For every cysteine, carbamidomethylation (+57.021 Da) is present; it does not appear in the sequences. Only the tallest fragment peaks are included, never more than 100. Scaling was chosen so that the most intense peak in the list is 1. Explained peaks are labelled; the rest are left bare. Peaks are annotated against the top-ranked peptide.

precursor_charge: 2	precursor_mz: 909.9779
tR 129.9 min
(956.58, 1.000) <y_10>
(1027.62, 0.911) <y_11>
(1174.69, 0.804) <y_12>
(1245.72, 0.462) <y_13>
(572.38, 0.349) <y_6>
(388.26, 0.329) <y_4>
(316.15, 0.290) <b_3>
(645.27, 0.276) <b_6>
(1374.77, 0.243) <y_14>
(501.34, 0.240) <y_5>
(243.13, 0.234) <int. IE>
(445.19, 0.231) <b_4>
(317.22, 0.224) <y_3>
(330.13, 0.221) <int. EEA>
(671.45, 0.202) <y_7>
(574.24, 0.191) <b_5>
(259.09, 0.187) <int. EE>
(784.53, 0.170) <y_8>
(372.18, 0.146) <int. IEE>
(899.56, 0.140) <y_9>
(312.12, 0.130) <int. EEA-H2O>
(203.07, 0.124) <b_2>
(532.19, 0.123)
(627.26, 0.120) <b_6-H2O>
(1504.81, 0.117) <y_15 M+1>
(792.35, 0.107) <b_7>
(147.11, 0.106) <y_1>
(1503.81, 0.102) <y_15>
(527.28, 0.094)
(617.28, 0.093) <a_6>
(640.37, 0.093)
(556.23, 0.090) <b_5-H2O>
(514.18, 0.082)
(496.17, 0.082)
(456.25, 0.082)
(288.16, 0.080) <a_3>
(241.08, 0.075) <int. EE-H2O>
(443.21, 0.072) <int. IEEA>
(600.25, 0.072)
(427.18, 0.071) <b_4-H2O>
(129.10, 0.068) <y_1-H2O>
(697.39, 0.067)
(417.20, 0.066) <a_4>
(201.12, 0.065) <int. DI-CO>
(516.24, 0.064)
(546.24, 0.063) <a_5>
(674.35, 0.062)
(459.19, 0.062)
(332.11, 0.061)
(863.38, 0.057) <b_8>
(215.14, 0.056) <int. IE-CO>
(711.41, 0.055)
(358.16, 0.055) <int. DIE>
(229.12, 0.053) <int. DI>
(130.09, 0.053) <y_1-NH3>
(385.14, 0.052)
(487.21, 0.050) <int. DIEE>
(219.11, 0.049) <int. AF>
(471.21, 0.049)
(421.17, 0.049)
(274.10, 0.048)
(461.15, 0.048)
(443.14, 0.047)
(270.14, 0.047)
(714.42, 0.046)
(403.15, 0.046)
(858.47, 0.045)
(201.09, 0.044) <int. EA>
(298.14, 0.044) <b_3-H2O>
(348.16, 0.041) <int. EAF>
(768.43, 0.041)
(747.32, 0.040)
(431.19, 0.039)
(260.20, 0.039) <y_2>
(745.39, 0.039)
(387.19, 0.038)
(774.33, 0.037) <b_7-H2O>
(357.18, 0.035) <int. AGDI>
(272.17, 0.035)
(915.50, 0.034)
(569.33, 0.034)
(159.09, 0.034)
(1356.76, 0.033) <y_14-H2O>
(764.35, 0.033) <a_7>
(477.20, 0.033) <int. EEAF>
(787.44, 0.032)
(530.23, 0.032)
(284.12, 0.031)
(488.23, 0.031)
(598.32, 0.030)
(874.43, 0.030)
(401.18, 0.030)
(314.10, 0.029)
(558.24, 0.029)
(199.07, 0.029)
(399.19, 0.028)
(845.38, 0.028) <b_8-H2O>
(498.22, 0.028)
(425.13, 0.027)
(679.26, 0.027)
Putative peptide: SDIEEAFAGDIVALAGLK (99%)
PTMs: none; Chemical formula: C81H131N19O28; Bond coverage: 16 of 17; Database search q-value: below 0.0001

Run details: Proteolysis: trypsin. MS/MS acquired on Q Exactive.